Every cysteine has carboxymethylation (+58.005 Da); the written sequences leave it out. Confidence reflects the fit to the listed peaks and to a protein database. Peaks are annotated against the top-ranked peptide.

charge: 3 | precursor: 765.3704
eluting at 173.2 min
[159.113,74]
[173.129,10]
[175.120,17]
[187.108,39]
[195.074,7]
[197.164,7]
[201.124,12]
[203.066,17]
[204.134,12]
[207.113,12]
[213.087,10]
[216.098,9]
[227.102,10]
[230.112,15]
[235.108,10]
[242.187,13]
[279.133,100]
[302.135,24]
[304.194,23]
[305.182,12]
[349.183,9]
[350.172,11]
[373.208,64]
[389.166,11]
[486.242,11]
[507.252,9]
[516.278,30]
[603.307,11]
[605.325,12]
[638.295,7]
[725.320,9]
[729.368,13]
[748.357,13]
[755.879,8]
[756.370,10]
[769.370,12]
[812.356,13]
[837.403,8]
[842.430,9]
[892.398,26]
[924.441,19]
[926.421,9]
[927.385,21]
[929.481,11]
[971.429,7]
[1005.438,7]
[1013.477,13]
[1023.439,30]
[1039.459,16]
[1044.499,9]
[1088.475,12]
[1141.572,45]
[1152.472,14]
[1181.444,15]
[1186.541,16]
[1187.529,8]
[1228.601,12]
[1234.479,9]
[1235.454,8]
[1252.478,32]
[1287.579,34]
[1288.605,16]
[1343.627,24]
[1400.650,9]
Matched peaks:
373.208  y3
1141.572  y10
187.108  y3^2
1343.627  y12
729.368  y6
1228.601  y11
929.481  y8
756.370  y14-H2O^2
Candidates:
1) VILMCFSVDSPDSLENIPEK (fairly high, 90%)
Precursor mass error: +1.6 ppm
Intensity explained: 19%
Cleavages seen: 6 of 19
Measured neutral mass: 2293.089 Da
Peptide ends: one end was not made by the enzyme

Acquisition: Species listed for the study: Callithrix jacchus and Mus musculus. Conditions of this sample: health: normal; time: adult; extract: postsynaptic density fraction. Digestion of the proteins employed trypsin. Fragment spectra were generated by HCD and measured on Q Exactive HF-X.